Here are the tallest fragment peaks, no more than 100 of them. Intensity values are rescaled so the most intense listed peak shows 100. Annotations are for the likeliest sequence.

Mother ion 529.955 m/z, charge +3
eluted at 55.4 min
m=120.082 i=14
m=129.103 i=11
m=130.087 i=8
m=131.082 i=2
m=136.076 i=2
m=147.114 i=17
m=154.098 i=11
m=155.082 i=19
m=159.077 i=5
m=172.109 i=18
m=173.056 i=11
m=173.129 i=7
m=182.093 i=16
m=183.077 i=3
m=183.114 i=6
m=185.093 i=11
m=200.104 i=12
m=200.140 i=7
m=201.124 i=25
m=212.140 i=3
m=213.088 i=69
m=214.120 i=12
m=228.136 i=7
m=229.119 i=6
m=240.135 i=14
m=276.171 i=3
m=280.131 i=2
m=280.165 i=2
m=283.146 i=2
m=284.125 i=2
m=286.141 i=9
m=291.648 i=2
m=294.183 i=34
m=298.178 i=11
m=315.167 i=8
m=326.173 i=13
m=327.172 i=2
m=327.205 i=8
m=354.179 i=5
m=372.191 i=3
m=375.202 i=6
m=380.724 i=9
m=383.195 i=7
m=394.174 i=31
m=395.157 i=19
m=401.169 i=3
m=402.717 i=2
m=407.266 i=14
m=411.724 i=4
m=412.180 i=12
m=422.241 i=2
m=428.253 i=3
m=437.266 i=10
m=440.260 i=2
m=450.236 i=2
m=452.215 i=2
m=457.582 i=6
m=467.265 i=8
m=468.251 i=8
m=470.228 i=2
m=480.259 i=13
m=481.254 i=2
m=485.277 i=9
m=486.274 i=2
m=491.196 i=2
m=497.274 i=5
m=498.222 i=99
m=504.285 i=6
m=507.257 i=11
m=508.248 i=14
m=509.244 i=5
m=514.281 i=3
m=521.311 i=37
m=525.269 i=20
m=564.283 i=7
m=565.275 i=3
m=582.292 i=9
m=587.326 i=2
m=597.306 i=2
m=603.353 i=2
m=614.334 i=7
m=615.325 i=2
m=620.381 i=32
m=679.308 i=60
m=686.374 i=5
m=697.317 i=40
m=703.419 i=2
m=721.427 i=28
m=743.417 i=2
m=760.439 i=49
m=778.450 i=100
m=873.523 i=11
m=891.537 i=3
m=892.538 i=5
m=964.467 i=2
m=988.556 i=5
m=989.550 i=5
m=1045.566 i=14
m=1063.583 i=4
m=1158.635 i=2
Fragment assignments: 147.114 y1 | 294.183 y2 | 407.266 y3 | 521.311 y4 | 620.381 y5 | 721.427 y6 | 778.450 y7 | 891.537 y8 | 1063.583 y10 | 200.104 b2 | 412.180 b4 | 525.269 b5 | 582.292 b6 | 697.317 b7 | 129.103 y1-H2O | 130.087 y1-NH3 | 276.171 y2-H2O | 504.285 y4-NH3 | 603.353 y5-NH3 | 703.419 y6-H2O | 760.439 y7-H2O | 380.724 y7-H2O 2+ | 873.523 y8-H2O | 437.266 y8-H2O 2+ | 988.556 y9-H2O | 1045.566 y10-H2O | 182.093 b2-H2O | 183.077 b2-NH3 | 280.131 b3-NH3 | 394.174 b4-H2O | 395.157 b4-NH3 | 507.257 b5-H2O | 508.248 b5-NH3 | 564.283 b6-H2O | 679.308 b7-H2O | 172.109 a2 | 497.274 a5 | 131.082 internal GT-CO | 159.077 internal GT | 173.056 internal GD | 173.129 internal TV-CO | 183.114 internal TV-H2O | 185.093 internal PD-CO | 200.140 internal NL-CO | 201.124 internal TV | 213.088 internal PD | 214.120 internal VN | 228.136 internal NL | 229.119 internal DI | 284.125 internal APD | 286.141 internal DIG | 315.167 internal TVN | 326.173 internal PDI | 327.205 internal VNL | 372.191 internal GTVN | 375.202 internal NLF | 383.195 internal PDIG | 401.169 internal DIGD | 428.253 internal TVNL | 498.222 internal PDIGD | 120.082 immonium F
Top candidate: QAPDIGDLGTVNLFK (confidence 99%)
Modifications: none
Elemental formula: C71H114N18O23
Matched intensity: 85%
Backbone bonds with an ion: 12 of 14
Neutral mass: 1586.843 Da
Residues the ladder does not order: Q1-A2, P3-D4

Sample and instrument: The sample analysed here came from Homo sapiens. Digested with trypsin. Spectra were acquired by HCD fragmentation.